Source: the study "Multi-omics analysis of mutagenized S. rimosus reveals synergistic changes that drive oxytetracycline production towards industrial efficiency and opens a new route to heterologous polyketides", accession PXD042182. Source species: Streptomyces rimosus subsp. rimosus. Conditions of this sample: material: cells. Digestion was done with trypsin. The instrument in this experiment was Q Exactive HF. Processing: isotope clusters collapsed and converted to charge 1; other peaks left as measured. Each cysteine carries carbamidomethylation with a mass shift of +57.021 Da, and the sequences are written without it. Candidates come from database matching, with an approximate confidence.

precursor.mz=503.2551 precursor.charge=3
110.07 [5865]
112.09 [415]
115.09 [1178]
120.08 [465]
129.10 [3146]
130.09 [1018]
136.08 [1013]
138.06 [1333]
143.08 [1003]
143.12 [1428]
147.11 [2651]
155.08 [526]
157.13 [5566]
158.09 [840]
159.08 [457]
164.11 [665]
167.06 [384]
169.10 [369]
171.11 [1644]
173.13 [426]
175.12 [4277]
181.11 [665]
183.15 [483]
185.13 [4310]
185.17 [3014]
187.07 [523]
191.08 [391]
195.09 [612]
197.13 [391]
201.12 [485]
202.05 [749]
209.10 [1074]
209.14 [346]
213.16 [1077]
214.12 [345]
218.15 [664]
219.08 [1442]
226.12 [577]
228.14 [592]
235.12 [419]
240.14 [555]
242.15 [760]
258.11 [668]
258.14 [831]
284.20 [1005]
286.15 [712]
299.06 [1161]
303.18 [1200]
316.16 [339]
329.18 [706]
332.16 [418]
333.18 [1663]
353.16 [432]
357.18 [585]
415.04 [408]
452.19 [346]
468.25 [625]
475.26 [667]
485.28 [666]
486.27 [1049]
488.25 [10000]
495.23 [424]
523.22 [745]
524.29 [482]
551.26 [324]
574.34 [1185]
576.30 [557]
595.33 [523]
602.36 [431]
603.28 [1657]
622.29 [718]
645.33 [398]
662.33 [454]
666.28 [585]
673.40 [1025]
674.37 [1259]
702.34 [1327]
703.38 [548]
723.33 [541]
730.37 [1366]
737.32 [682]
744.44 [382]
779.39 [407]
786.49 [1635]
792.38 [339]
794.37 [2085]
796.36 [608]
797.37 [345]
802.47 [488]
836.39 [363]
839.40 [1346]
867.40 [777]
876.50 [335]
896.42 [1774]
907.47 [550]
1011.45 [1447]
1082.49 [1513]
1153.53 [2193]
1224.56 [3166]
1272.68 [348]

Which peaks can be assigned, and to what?
y1 = 175.12, y4 = 488.25, y5 = 603.28, y6 = 702.34, y7 = 839.40, y8 = 896.42, y9 = 1011.45, y10 = 1082.49, y11 = 1153.53, y12 = 1224.56, b2 = 185.13, b3 = 284.20, y1-NH3 = 158.09, y2-H2O = 286.15, a2 = 157.13, int(AA-CO) = 115.09, int(AA) = 143.08, int(VA-CO) = 143.12, int(AD-CO) = 159.08, int(VA) = 171.11, int(LV-CO) = 185.17, int(AD) = 187.07, int(GH) = 195.09, int(LV) = 213.16, int(AAA) = 214.12, int(VAA) = 242.15, int(AAD) = 258.11, imm(H) = 110.07, imm(R-NH3) = 112.09

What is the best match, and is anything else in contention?
- ALVAAADGHVDPSER (confidence 99%)

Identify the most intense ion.
The annotation at m/z 488.25 is y4, which stands for the last 4 residues (PSER), charge 1+.